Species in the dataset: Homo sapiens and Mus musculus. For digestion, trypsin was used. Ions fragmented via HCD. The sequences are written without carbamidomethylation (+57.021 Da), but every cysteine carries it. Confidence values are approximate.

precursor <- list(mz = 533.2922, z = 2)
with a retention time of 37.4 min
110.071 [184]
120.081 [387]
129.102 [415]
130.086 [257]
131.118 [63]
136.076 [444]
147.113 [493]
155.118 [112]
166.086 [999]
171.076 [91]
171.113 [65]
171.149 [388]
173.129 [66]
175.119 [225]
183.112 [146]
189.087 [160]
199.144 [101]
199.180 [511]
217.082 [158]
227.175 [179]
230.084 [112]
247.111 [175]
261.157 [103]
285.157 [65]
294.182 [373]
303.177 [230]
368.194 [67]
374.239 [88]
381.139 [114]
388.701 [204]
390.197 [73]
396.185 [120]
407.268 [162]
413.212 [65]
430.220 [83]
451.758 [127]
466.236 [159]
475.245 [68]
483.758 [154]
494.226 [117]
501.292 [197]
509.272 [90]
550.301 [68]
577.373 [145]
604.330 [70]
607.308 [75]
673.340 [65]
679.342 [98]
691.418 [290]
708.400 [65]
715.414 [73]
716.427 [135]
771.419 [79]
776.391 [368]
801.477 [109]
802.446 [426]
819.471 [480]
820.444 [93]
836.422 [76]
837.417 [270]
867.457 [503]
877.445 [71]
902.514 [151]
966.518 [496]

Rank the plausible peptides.
VM(+15.99)QNGLLFK
ID confidence: 99%
Also possible: nothing close

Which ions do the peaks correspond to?
Imm-F (120.081), y1-18 (129.102), y1-17 (130.086), y1 (147.113), b2-64 (183.112), b2 (247.111), NGL internal (285.157), y2 (294.182), y3 (407.268), QNGL internal (413.212), y8-64^2 (451.758), y8-17^2 (475.245), y8^2 (483.758), p-64^2 (501.292), y5 (577.373), y6 (691.418), b7-64 (708.400), y7-17 (802.446), y7 (819.471), y8-64 (902.514), y8 (966.518)

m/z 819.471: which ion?
m/z 819.471 is identified as y7, representing the last 7 residues (QNGLLFK), charge 1+.

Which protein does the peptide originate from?
Glycerol-3-phosphate dehydrogenase 1-like protein (Gpd1l, Q3ULJ0, Mus musculus), residues 172 to 180.

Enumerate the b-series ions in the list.
b2.